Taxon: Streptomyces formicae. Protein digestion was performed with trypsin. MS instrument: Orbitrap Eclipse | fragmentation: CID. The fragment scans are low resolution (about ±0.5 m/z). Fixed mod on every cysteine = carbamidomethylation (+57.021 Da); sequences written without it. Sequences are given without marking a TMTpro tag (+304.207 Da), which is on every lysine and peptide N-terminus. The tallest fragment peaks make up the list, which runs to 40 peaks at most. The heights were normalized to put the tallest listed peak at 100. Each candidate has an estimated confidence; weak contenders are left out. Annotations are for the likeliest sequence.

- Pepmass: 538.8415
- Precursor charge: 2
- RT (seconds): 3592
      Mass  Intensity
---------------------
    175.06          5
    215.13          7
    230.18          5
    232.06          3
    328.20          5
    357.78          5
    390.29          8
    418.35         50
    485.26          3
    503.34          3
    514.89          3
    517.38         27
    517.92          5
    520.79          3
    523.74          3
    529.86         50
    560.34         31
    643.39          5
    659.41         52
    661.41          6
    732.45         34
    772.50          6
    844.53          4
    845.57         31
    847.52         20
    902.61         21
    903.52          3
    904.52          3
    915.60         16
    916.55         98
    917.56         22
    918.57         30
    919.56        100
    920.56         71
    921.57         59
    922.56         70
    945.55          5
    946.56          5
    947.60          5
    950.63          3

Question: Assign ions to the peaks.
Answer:
175.06  y1
215.13  y2-NH3
232.06  y2
328.20  y3-NH3
390.29  a1
418.35  b1
485.26  y5-H2O
503.34  y5
517.38  b2
529.86  precursor-H2O++
560.34  y6
643.39  b4-H2O
659.41  y7
661.41  b4
732.45  b5
845.57  b6
902.61  b7
903.52  b7 isotope

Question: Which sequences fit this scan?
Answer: {"LVGSAIGR": "99%"}

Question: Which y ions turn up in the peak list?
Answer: y1, y2, y5, y6 and y7.

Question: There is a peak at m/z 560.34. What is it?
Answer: The identity of the m/z 560.34 peak is y6: the last 6 residues (GSAIGR), charge 1+.

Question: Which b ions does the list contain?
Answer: b1, b2, b4, b5, b6 and b7.